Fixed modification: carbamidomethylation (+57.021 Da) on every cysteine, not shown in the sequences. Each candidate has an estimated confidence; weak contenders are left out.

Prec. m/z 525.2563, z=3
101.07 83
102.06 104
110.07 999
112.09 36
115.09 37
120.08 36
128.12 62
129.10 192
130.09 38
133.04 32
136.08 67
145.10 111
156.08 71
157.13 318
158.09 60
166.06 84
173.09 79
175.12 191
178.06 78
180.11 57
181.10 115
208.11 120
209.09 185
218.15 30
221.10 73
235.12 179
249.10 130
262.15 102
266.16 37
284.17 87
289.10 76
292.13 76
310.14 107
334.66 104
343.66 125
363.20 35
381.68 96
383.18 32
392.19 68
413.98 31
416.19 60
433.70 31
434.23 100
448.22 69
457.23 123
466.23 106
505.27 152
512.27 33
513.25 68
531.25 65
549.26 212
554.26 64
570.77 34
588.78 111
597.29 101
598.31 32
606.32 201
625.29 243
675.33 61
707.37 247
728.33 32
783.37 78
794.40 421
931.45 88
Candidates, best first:
- QPTASSAHSTTAASTR: 99%
Molecular formula: C62H104N22O26
Calculated mass: 1572.7492 Da
Mass error: -1.4 ppm
Share of listed intensity explained: 55%
Bond coverage: 9 of 15
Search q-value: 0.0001
Protein's organism: Neurospora crassa
Precursor neutral mass: 1572.747 Da
Identified fragments: 101.07 is a1, 110.07 is imm H, 112.09 is imm R-NH3, 145.10 is int TA-CO, 158.09 is y1-NH3, 173.09 is int TA, 175.12 is y1, 208.11 is b2-H2O, 209.09 is b2-NH3, 310.14 is b3-NH3, 363.20 is y3, 381.68 is b8-H2O 2+, 434.23 is y4, 457.23 is y9-H2O 2+, 466.23 is y9 2+, 505.27 is y5, 554.26 is b6-H2O, 570.77 is b12 2+, 588.78 is y12 2+, 606.32 is y6, 625.29 is b7-H2O, 707.37 is y7, 794.40 is y8, 931.45 is y9

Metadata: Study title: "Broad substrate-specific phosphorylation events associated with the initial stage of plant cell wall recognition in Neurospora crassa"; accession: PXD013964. The sample comes from Neurospora crassa. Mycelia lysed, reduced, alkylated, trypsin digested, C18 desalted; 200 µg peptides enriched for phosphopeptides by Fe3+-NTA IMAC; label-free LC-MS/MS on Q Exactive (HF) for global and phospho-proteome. The digesting enzyme was trypsin.